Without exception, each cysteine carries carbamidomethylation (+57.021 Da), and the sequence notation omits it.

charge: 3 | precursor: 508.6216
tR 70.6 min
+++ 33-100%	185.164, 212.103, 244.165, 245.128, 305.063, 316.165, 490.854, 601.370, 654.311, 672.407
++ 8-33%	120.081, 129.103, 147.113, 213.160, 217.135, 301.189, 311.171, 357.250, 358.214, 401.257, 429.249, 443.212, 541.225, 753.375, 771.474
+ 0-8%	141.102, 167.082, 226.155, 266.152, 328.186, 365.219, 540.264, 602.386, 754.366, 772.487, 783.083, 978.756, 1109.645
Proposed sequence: LVDDPNVVAPFLPK
Match confidence: secure
Monoisotopic mass: 1522.8395 Da
Cleavages seen: 11 of 13
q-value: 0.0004
From protein: Elongation factor 3 (SMACR_03040, A0A8S8ZNZ7)
Protein positions: 282-295
What each peak is:
F immonium 120.08
y1-H2O 129.10
y1 147.11
a2 185.16
int(PN) 212.10
b2 213.16
int(PF-CO) 217.14
y2-H2O 226.16
y2 244.17
int(PF) 245.13
y5++ 301.19
int(PNV) 311.17
int(APF) 316.17
b3 328.19
y3 357.25
int(PFL) 358.21
int(APFL) 429.25
b4 443.21
b5 540.26
y5 601.37
b6 654.31
y6 672.41
b7 753.38
y7 771.47

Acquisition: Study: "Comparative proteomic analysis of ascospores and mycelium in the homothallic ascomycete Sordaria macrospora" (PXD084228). The sample material stems from Sordaria macrospora. Conditions of this sample: genotype: wild type; medium: SWG medium. The sample was digested using trypsin. Instrument = Q Exactive HF; fragmentation = HCD.